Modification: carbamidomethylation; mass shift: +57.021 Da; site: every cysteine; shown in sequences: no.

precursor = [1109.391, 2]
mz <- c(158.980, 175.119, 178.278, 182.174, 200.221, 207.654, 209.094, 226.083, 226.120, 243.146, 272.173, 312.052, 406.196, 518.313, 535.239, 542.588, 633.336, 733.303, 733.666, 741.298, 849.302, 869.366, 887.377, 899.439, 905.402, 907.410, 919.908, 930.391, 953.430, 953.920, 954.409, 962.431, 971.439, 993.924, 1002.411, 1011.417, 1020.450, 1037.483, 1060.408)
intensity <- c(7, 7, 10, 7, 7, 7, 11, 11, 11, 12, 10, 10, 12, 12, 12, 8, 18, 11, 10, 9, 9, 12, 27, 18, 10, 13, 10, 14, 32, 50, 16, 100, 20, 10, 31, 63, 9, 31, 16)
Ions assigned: -
Rank 1: unknown
Observed mass: 2216.767 Da

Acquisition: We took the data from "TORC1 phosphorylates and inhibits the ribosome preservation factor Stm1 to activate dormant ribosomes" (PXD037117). The study's record names Saccharomyces cerevisiae and Homo sapiens. Measurements were performed with Orbitrap Fusion Lumos as the instrument.